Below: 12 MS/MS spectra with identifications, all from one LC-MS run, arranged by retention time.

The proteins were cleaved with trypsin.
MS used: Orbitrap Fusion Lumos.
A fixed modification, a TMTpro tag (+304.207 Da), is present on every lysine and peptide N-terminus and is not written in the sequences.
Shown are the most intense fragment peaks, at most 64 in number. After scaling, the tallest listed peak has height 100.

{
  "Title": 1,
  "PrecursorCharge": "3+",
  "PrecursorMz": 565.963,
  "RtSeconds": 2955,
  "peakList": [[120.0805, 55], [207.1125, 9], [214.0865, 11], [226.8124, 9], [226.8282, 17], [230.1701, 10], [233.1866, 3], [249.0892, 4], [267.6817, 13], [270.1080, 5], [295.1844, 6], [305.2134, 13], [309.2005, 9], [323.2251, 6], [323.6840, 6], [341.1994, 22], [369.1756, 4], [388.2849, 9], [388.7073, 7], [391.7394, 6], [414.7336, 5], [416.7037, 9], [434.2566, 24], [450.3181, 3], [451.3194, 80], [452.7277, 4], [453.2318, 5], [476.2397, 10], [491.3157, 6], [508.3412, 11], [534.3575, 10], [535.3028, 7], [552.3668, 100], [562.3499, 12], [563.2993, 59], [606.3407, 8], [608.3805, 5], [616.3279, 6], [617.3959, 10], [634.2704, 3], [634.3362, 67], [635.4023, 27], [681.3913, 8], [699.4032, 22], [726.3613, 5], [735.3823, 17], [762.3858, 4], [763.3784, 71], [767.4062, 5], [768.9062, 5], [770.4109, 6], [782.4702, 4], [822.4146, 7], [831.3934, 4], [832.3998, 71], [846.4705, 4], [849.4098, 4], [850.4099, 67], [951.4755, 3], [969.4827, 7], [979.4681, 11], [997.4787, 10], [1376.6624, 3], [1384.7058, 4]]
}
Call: EEAESFM(+15.99)TK
ID confidence: 99%
Order not fixed by the main ion series: none
Fragment annotation: y1 (451.32); y2 (552.37); y3 (699.40); y4 (846.47); b1 (434.26); b2 (563.30); b3 (634.34); b4 (763.38); b5 (850.41); b6 (997.48); y2-H2O (534.36); y2-H2O^2 (267.68); y3-CH4SO (635.40); y3-H2O (681.39); y3-H2O^2 (341.20); y4-CH4SO (782.47); y4-H2O^2 (414.73); b3-H2O (616.33); b5-H2O (832.40); b6-H2O (979.47); a2 (535.30); a3 (606.34); a4 (735.38); a5 (822.41); a6 (969.48); int M(+15.99)T (249.09); imm(F) (120.08); intact tag (305.21)

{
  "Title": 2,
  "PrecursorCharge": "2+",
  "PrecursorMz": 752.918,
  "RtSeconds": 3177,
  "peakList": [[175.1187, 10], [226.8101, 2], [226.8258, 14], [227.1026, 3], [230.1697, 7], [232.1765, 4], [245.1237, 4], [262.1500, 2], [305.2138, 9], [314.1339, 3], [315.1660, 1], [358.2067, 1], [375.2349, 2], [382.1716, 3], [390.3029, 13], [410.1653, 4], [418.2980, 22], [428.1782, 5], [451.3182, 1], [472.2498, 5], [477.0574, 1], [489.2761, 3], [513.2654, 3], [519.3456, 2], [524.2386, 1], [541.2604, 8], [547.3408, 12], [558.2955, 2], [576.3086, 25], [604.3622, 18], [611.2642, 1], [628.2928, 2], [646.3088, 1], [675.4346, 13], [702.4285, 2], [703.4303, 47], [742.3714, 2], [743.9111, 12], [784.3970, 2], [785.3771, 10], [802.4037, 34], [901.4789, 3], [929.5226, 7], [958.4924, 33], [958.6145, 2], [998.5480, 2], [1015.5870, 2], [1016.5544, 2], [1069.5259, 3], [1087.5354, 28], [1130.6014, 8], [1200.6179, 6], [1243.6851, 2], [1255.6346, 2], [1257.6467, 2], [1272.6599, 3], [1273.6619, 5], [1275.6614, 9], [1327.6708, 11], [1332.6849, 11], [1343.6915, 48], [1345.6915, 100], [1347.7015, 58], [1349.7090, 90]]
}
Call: IEGVPESNISR
ID confidence: 99%
Order not fixed by the main ion series: P5-E6
Fragment annotation: y1 (175.12); y2 (262.15); y3 (375.23); y4 (489.28); y5 (576.31); y7 (802.40); y8 (901.48); y9 (958.49); y10 (1087.54); b1 (418.30); b2 (547.34); b3 (604.36); b4 (703.43); b6 (929.52); b7 (1016.55); b8 (1130.60); b9 (1243.69); y2-NH3 (245.12); y3-NH3 (358.21); y4-NH3 (472.25); y5-H2O (558.30); y7-H2O (784.40); y7-NH3 (785.38); y10-H2O (1069.53); b7-H2O (998.55); a1 (390.30); a2 (519.35); a4 (675.43); precursor-H2O^2 (743.91); int PE (227.10); int PES (314.13); int SNI (315.17); int PESN (428.18); int PESNI (541.26); int PESNIS (628.29); intact tag (305.21)

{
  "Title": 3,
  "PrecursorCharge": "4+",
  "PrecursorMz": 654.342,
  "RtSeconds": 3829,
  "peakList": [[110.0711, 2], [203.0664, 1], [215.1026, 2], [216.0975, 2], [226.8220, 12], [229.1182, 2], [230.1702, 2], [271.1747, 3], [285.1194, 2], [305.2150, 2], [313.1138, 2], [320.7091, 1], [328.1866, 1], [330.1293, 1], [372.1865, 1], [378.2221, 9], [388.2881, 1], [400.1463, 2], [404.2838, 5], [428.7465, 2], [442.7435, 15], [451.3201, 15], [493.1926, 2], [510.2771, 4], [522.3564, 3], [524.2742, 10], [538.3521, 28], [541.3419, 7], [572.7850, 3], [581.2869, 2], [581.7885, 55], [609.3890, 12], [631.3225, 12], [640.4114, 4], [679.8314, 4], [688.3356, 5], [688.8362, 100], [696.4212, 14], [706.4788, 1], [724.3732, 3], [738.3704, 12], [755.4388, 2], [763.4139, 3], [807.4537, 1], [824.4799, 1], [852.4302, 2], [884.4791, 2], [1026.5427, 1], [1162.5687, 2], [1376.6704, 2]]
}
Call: VHVDEYDVDVIDSQSASK
ID confidence: 99%
Order not fixed by the main ion series: none
Fragment annotation: y1 (451.32); y2 (538.35); y3 (609.39); y4 (696.42); y5 (824.48); y7 (1026.54); b1 (404.28); b2 (541.34); b2^2 (271.17); b3 (640.41); b3^2 (320.71); b4 (755.44); b4^2 (378.22); b5 (884.48); b5^2 (442.74); b6^2 (524.27); b7 (1162.57); b7^2 (581.79); b8^2 (631.32); b9 (1376.67); b9^2 (688.84); b10^2 (738.37); b12^2 (852.43); y5-NH3 (807.45); b7-H2O^2 (572.79); b9-H2O^2 (679.83); int DS (203.07); int VD (215.10); int SQ (216.10); int ID (229.12); int DVI (328.19); int DVD (330.13); int YDVD (493.19); imm(H) (110.07); intact tag (305.22)

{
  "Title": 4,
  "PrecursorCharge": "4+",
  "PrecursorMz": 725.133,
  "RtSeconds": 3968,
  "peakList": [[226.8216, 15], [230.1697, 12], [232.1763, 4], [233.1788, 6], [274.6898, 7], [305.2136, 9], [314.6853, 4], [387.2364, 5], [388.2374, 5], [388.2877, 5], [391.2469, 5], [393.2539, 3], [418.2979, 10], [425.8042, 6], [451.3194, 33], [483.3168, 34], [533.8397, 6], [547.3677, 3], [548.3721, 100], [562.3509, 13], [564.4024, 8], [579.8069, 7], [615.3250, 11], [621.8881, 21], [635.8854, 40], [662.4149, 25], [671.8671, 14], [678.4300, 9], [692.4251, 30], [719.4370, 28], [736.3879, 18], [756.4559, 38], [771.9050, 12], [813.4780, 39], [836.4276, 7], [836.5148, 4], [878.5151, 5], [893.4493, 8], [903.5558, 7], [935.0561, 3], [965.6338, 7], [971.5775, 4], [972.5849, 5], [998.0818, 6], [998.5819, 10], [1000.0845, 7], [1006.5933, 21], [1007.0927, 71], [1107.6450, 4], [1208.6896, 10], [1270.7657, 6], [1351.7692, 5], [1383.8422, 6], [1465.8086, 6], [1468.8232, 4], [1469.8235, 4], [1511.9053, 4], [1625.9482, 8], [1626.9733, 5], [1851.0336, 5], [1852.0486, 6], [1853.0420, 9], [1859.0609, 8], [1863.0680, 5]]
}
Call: RPPSSDVDAIEAENFESGGALK
ID confidence: 90%
Order not fixed by the main ion series: R1-D8, F15-E16, S17-A20
Fragment annotation: y1 (451.32); y2 (564.40); y6 (836.51); b8^2 (579.81); b9^2 (615.33); b10^2 (671.87); b11^2 (736.39); b12^2 (771.91); b13^2 (836.43); b14^2 (893.45); intact tag (305.21)
Probable co-eluting peptide: LKDTGFLQNPK/3 at m/z 725.11, with y2 (548.37); y3 (662.41); y5 (903.56); y7 (1107.65); y8 (1208.69); b6 (1270.77); b7 (1383.84); b8 (1511.91); b9 (1625.95)

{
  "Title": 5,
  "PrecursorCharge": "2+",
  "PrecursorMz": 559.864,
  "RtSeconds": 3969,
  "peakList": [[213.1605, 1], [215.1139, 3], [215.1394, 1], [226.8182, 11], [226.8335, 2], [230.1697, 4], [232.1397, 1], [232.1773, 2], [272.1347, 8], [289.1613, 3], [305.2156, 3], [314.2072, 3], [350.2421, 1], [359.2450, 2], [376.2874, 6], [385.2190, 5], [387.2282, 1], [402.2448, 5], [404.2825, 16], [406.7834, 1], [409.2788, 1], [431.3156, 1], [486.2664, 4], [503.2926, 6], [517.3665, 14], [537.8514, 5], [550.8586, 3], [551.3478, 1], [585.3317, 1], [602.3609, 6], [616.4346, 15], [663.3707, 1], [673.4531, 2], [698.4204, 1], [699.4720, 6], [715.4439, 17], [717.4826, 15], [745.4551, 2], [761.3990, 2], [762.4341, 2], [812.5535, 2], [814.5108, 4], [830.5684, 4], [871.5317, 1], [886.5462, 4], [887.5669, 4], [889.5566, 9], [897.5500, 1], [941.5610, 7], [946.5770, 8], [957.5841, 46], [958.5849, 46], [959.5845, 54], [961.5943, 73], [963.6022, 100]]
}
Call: VLVTLGGR
ID confidence: 99%
Order not fixed by the main ion series: G7-R8
Fragment annotation: y2 (232.14); y3 (289.16); y4 (402.24); y5 (503.29); y6 (602.36); y7 (715.44); b1 (404.28); b2 (517.37); b3 (616.43); b4 (717.48); b5 (830.57); y2-NH3 (215.11); y3-NH3 (272.13); y4-NH3 (385.22); y5-NH3 (486.27); y6-NH3 (585.33); y7-NH3 (698.42); b4-H2O (699.47); b5-H2O (812.55); a1 (376.29); precursor-H2O^2 (550.86); precursor-NH3^2 (551.35); int LVT (314.21); intact tag (305.22)

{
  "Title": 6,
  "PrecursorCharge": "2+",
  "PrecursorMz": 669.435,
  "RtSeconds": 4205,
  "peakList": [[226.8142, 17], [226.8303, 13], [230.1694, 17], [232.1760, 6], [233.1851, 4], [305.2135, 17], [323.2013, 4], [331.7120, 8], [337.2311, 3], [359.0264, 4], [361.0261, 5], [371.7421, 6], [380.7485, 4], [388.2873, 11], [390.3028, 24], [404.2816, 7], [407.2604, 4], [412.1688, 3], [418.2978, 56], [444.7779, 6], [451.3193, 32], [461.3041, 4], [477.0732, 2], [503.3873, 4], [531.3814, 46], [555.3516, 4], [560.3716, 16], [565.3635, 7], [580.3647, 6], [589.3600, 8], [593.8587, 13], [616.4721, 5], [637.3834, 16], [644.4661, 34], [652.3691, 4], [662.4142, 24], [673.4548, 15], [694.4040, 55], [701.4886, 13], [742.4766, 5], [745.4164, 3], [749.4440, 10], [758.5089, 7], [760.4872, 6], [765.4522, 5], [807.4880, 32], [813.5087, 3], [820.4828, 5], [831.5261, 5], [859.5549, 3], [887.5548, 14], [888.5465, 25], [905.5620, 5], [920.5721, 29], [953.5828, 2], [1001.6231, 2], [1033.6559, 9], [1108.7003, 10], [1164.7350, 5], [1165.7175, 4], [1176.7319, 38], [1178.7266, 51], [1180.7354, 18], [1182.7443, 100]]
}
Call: LLLGGEK
ID confidence: 99%
Order not fixed by the main ion series: none
Fragment annotation: y1 (451.32); y2 (580.36); y3 (637.38); y4 (694.40); y5 (807.49); y6 (920.57); b1 (418.30); b2 (531.38); b3 (644.47); b4 (701.49); b5 (758.51); b6 (887.55); a1 (390.30); a2 (503.39); a3 (616.47); a6 (859.55); intact tag (305.21)

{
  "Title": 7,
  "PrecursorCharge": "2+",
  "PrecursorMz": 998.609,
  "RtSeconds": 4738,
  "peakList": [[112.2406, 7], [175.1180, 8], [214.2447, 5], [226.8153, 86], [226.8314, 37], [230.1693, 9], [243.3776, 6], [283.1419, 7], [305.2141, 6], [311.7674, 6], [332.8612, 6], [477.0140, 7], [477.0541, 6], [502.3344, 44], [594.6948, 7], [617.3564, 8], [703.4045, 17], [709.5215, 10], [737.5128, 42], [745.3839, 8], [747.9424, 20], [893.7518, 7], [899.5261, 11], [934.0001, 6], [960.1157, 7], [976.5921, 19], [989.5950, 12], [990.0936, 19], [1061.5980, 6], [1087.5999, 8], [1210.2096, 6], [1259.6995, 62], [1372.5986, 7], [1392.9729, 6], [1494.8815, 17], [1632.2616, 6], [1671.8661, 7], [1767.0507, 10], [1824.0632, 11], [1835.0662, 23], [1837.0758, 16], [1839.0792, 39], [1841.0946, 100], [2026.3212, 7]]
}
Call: KPTMLVTDLTLR
ID confidence: 90%
Order not fixed by the main ion series: P2-T3, M4-T7, L9-L11
Fragment annotation: y1 (175.12); y4 (502.33); y5 (617.36); y9 (1061.60); y11 (1259.70); b1 (737.51); b8 (1494.88); b8^2 (747.94); a1 (709.52); precursor-H2O^2 (989.60); precursor-NH3^2 (990.09); intact tag (305.21)

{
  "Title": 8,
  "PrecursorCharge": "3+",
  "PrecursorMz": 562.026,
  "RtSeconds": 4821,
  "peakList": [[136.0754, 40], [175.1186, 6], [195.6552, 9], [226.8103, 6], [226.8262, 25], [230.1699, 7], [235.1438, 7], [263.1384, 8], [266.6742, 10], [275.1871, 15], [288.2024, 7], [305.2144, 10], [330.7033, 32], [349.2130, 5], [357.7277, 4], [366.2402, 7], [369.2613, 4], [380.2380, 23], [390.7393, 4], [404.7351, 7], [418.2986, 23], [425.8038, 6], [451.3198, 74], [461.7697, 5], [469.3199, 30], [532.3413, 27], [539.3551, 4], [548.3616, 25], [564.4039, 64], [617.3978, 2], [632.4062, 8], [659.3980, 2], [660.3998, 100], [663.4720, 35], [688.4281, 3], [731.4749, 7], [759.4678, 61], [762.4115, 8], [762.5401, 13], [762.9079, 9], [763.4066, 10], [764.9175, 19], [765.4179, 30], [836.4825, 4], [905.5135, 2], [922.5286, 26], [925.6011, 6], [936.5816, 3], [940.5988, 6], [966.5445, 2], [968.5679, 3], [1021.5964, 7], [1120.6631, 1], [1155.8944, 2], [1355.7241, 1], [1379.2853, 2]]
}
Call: INQVYVVLK
ID confidence: 99%
Order not fixed by the main ion series: none
Fragment annotation: y1 (451.32); y2 (564.40); y3 (663.47); y4 (762.54); y5 (925.60); b1 (418.30); b2 (532.34); b3 (660.40); b4 (759.47); b5 (922.53); b6 (1021.60); b7 (1120.66); a3 (632.41); a4 (731.47); int VY-CO (235.14); int VY (263.14); imm(Y) (136.08); intact tag (305.21)

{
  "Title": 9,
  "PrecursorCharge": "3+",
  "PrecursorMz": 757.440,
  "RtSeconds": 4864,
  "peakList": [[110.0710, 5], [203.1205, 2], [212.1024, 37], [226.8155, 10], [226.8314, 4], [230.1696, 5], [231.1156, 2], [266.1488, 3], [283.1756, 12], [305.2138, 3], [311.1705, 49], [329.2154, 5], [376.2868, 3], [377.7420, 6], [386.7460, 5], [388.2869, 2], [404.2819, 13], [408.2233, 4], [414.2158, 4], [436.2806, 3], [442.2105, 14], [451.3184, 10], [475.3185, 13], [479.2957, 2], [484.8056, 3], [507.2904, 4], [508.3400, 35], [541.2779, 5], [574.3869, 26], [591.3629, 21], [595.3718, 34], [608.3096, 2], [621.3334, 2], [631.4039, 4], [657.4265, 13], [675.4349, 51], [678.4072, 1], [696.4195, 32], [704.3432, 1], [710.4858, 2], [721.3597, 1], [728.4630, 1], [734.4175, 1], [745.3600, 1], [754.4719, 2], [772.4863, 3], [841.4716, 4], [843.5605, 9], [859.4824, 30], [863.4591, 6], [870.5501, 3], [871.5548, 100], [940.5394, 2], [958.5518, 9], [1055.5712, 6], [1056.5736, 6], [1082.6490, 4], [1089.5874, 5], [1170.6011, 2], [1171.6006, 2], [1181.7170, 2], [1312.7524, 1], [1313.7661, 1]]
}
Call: VAVTPVPNVMVYTSGK
ID confidence: 99%
Order not fixed by the main ion series: P7-N8
Fragment annotation: y1 (451.32); y2 (508.34); y3 (595.37); y4 (696.42); y5 (859.48); y6 (958.55); y7 (1089.59); b1 (404.28); b2 (475.32); b3 (574.39); b4 (675.43); b5 (772.49); b6 (871.55); b8 (1082.65); b9 (1181.72); b10 (1312.75); y4-H2O (678.41); y5-H2O (841.47); y6-H2O (940.54); b4-H2O (657.43); b5-H2O (754.47); a1 (376.29); a6 (843.56); int VM-CO (203.12); int PN (212.10); int VM (231.12); int VPN (311.17); int PVPN (408.22); int PNVM (442.21); int PNVMV (541.28); int PNVMVY (704.34); intact tag (305.21); b10 13C (1313.77)
Probable co-eluting peptide: MANLEHVDPELIAEIDR/3 at m/z 757.06, with b2 (507.29); b3 (621.33); b4 (734.42); b5 (863.46); y9 (1055.57); y10 (1170.60)

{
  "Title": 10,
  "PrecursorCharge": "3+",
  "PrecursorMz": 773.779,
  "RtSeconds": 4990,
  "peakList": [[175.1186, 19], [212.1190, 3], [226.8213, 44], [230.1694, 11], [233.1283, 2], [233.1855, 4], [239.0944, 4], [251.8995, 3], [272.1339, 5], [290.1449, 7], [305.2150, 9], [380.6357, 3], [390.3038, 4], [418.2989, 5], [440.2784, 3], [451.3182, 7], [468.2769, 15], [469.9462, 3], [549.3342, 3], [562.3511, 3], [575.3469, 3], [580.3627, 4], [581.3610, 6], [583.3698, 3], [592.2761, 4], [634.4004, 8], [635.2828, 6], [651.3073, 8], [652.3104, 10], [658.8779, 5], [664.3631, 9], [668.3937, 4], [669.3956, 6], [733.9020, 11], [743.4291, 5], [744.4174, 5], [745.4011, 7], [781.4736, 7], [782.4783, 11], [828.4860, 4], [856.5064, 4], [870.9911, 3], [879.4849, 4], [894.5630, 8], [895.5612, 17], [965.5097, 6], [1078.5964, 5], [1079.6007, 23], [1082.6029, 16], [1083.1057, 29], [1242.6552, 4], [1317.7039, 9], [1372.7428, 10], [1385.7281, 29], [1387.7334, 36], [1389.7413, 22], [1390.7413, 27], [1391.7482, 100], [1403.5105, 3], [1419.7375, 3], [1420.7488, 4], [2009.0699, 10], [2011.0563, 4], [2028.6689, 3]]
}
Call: IMDYGKFLYEK
ID confidence: 90%
Order not fixed by the main ion series: Y4-K6
Fragment annotation: y1 (451.32); y2 (580.36); y3 (743.43); y4 (856.51); y8^2 (828.49); b1 (418.30); b2 (549.33); b3 (664.36); b6^2 (658.88); y2-H2O (562.35); a1 (390.30); intact tag (305.22)
Probable co-eluting peptide: YLSLLPYTDR/2 at m/z 772.94, with y1 (175.12); y2 (290.14); b2 (581.36); y5 (651.31); b3 (668.39); b4 (781.47); b5 (894.56)

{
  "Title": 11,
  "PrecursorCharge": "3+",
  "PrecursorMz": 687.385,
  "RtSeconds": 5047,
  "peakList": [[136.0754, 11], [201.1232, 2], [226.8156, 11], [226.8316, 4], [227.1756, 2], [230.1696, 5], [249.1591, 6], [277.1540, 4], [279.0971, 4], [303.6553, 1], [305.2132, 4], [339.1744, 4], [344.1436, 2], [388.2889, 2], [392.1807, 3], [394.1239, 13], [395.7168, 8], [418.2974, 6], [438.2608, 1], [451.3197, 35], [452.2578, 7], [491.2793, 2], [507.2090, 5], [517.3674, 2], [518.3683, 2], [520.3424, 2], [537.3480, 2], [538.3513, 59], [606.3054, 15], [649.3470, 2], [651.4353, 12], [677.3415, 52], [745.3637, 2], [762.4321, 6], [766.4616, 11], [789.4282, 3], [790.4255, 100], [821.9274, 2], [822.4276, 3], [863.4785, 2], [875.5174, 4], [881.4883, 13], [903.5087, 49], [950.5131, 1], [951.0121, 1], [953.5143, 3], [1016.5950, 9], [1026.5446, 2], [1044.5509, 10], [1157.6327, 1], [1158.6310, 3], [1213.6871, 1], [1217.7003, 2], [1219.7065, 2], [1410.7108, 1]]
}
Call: GEDALIIYDDLSK
ID confidence: 99%
Order not fixed by the main ion series: G1-E2
Fragment annotation: y1 (451.32); y2 (538.35); y3 (651.44); y4 (766.46); y5 (881.49); y6 (1044.55); y7 (1157.63); b2 (491.28); b3 (606.31); b4 (677.34); b5 (790.43); b6 (903.51); b7 (1016.60); y2-H2O (520.34); y5-H2O (863.48); y6-H2O (1026.54); a4 (649.35); a5 (762.43); a6 (875.52); int LS (201.12); int LI (227.18); int IY-CO (249.16); int IY (277.15); int YD (279.10); int DDL (344.14); int IYD (392.18); int YDD (394.12); int IYDD (507.21); imm(Y) (136.08); intact tag (305.21)

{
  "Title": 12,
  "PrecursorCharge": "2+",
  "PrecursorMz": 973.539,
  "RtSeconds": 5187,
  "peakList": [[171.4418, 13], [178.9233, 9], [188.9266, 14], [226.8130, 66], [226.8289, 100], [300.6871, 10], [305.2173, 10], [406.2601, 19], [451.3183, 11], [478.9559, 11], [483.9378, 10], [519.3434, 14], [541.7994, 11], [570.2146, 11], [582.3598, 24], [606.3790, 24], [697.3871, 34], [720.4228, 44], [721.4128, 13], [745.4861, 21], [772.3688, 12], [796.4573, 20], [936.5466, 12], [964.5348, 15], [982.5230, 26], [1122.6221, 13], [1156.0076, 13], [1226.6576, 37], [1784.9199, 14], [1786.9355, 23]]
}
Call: TLSNPFWVDMK
ID confidence: 99%
Order not fixed by the main ion series: P5-F6
Fragment annotation: y1 (451.32); y2 (582.36); y3 (697.39); y4 (796.46); y5 (982.52); y7 (1226.66); b1 (406.26); b2 (519.34); b3 (606.38); b4 (720.42); b6 (964.53); a6 (936.55)